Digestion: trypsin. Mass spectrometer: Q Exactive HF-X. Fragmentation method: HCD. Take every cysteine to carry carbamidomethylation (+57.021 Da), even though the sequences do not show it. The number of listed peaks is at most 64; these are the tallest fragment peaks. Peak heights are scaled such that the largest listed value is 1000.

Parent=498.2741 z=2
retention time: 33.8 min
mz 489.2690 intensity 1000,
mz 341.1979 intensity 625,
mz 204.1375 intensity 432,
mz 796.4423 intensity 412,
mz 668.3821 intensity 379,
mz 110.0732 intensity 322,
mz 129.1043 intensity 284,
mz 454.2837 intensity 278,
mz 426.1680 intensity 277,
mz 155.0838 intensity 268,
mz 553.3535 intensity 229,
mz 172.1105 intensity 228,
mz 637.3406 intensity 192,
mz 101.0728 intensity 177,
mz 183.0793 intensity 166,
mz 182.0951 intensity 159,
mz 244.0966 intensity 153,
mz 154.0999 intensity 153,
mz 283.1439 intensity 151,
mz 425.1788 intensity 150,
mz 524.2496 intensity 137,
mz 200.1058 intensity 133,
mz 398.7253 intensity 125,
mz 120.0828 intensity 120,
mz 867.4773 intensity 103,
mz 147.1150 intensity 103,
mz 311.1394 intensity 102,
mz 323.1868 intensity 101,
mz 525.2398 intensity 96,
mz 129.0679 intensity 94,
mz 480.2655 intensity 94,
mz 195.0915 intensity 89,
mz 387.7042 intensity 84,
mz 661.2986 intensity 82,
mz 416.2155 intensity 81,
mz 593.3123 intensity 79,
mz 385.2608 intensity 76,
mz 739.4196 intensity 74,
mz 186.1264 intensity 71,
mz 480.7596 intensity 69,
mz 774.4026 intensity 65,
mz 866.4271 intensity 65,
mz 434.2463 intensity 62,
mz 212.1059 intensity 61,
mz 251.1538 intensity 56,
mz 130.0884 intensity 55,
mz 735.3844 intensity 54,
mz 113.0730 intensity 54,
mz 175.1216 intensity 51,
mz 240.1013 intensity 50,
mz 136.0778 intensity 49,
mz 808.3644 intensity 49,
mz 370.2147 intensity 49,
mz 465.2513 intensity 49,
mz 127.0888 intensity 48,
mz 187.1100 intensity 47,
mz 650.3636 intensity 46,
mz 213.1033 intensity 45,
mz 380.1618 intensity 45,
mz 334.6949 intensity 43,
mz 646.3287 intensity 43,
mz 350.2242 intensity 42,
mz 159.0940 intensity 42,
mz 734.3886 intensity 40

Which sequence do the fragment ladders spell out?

Charge 2+ and m/z 498.2741 put the neutral mass of the precursor at 994.534 Da.

y fragments, read from the C-terminus, starting with one water and one proton (19.018):
y1 147.1150: +128.0972 = K
y2 204.1375: +57.0225 = G
y3 341.1979: +137.0604 = H
y4 454.2837: +113.0858 = L/I
y5 553.3535: +99.0698 = V
y6 668.3821: +115.0286 = D
y7 739.4196: +71.0375 = A
y8 796.4423: +57.0227 = G
y9 867.4773: +71.0350 = A
Step from the last y ion to MH+: 128.06 = Q

The peptide QAGADVIHGK is the match, with a theoretical mass of 994.520 Da. The masses do not tell L from I, so that choice is not read from the ladders.

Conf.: 99%
Explained peaks:
* 101.0728 = a1
* 110.0732 = H immonium
* 129.0679 = int(AG)
* 129.1043 = y1-18
* 130.0884 = y1-17
* 147.1150 = y1
* 172.1105 = a2
* 182.0951 = b2-18
* 183.0793 = b2-17
* 186.1264 = y2-18
* 187.1100 = y2-17
* 195.0915 = int(HG)
* 200.1058 = b2
* 204.1375 = y2
* 240.1013 = b3-17
* 244.0966 = int(GAD)
* 251.1538 = int(IH)
* 311.1394 = b4-17
* 323.1868 = y3-18
* 334.6949 = y6(2+)
* 341.1979 = y3
* 350.2242 = int(VIH)
* 370.2147 = y7(2+)
* 387.7042 = b8-18(2+)
* 398.7253 = y8(2+)
* 416.2155 = b9-18(2+)
* 426.1680 = b5-17
* 434.2463 = y9(2+)
* 454.2837 = y4
* 465.2513 = int(DVIH)
* 489.2690 = prec-18(2+)
* 524.2496 = b6-18
* 525.2398 = b6-17
* 553.3535 = y5
* 637.3406 = b7-18
* 668.3821 = y6
* 739.4196 = y7
* 774.4026 = b8-18
* 796.4423 = y8
* 867.4773 = y9